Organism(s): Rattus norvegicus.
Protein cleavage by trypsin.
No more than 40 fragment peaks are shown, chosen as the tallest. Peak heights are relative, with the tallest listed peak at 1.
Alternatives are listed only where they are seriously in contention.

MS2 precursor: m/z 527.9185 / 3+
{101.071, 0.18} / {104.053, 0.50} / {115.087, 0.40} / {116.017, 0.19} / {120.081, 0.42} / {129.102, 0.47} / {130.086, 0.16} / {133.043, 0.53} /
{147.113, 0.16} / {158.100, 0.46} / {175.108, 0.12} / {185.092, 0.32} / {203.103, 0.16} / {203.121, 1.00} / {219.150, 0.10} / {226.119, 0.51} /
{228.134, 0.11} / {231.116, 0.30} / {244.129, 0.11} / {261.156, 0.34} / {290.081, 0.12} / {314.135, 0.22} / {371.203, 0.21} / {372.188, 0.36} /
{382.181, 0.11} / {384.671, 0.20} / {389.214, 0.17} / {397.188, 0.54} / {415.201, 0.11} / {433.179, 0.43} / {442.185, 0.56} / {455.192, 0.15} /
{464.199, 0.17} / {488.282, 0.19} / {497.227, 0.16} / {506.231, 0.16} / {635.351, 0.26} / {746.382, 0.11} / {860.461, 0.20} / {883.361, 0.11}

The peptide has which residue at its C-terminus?
Lysine, i.e. K.

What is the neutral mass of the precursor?
It comes to 1580.734 Da, via (m/z − 1.00728) × 3.

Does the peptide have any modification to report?
Yes. On the peptide: carbamidomethylation on C6.

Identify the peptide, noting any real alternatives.
MVTTEC[Carbamidomethyl]PQFVQNK
Conf.: 0.99

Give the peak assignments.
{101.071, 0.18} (imm Q) / {104.053, 0.50} (imm M) / {115.087, 0.40} (?) / {116.017, 0.19} (?) / {120.081, 0.42} (imm F) / {129.102, 0.47} (y1-H2O) / {130.086, 0.16} (y1-NH3) / {133.043, 0.53} (imm C(cam)) /
{147.113, 0.16} (y1) / {158.100, 0.46} (?) / {175.108, 0.12} (?) / {185.092, 0.32} (?) / {203.103, 0.16} (?) / {203.121, 1.00} (a2) / {219.150, 0.10} (?) / {226.119, 0.51} (?) /
{228.134, 0.11} (?) / {231.116, 0.30} (b2) / {244.129, 0.11} (y2-NH3) / {261.156, 0.34} (y2) / {290.081, 0.12} (?) / {314.135, 0.22} (?) / {371.203, 0.21} (y3-H2O) / {372.188, 0.36} (y3-NH3) /
{382.181, 0.11} (?) / {384.671, 0.20} (?) / {389.214, 0.17} (y3) / {397.188, 0.54} (?) / {415.201, 0.11} (b4-H2O) / {433.179, 0.43} (?) / {442.185, 0.56} (?) / {455.192, 0.15} (?) /
{464.199, 0.17} (?) / {488.282, 0.19} (y4) / {497.227, 0.16} (?) / {506.231, 0.16} (?) / {635.351, 0.26} (y5) / {746.382, 0.11} (y6-NH3) / {860.461, 0.20} (y7) / {883.361, 0.11} (?)

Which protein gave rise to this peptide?
Protein S100-A8 (S100a8, P50115), residues 37 to 49.

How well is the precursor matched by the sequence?
Error in ppm: +0.6 (calculated m/z 527.9182).

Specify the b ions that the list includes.
b2.

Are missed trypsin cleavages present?
No site was missed.